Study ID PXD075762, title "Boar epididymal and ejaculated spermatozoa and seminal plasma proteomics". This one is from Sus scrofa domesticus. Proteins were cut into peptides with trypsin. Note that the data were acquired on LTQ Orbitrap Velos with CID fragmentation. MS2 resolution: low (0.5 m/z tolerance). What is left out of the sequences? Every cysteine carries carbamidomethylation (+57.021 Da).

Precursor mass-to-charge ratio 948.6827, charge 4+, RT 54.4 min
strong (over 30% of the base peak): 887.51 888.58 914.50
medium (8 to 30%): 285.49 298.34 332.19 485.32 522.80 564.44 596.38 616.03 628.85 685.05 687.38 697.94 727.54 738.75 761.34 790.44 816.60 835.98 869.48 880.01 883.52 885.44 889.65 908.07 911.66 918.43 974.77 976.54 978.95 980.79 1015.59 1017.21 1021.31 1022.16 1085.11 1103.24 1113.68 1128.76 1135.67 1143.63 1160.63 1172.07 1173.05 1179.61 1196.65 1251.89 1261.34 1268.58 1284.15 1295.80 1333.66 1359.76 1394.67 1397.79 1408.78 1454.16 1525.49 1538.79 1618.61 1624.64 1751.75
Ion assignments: {"790.44": "y8", "887.51": "y9 +P", "1015.59": "y10 +Q", "1128.76": "y11 +L", "1021.31": "y18++", "1085.11": "y19++ +Q", "1135.67": "y20++ +T", "485.32": "b4", "911.66": "b8", "1160.63": "b19++", "869.48": "y9-H2O", "596.38": "b5-H2O", "883.52": "a8", "1103.24": "b18++ or y29+++", "888.58": "y9 isotope"}
Proposed sequence: FHLSEPEASTQFM[+15.9949]TQYYQDSQKLQPGEGSSEPK via the M+1 peak
Certainty: weak
Alternative assignments: FHLSEPEASTQFM[+15.9949]TQYYQDSQ[+0.9840]KLQPGEGSSEPK - very weak; FHLSEPEASTQFM[+15.9949]TQ[+0.9840]YYQDSQKLQPGEGSSEPK - very weak; FHLSEPEASTQ[+0.9840]FM[+15.9949]TQYYQDSQKLQPGEGSSEPK - very weak
Neutral mass: 3790.702 Da (M+1 peak)